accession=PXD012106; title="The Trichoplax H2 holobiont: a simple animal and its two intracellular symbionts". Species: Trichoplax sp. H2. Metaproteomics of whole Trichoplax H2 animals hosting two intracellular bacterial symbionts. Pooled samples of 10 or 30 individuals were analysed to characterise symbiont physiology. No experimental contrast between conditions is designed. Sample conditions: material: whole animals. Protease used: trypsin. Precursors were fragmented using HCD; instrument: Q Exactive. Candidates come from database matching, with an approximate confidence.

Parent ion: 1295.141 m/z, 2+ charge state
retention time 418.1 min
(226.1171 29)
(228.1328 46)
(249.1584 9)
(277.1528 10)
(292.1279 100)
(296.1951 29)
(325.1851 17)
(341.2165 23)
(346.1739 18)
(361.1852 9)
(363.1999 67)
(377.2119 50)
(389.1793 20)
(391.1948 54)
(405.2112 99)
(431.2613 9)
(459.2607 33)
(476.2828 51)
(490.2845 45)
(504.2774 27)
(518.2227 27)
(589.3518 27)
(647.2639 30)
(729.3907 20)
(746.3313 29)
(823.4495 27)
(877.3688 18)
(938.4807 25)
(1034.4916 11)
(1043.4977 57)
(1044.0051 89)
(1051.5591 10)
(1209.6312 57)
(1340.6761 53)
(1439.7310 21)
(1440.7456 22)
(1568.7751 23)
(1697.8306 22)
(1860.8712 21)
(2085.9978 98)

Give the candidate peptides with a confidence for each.
VGAYLPGAYEEVMGTLDAYVLTEK, confident, 99%

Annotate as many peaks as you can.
[(490.28, "y4"), (589.35, "y5"), (823.45, "y7"), (938.48, "y8"), (1051.56, "y9"), (1209.63, "y11"), (1340.68, "y12"), (1439.73, "y13"), (1568.78, "y14"), (1697.83, "y15"), (1860.87, "y16"), (2086.00, "y19"), (1043.50, "y19²⁺"), (228.13, "b3"), (391.19, "b4"), (504.28, "b5"), (729.39, "b8"), (1034.49, "y19-H2O²⁺"), (363.20, "a4"), (476.28, "a5"), (226.12, "internal PGA"), (249.16, "internal YL-CO"), (277.15, "internal YL"), (292.13, "internal GAY"), (389.18, "internal PGAY"), (405.21, "internal GAYL"), (518.22, "internal PGAYE"), (647.26, "internal PGAYEE"), (1044.01, "y19²⁺ M+1"), (1440.75, "y13 M+1")]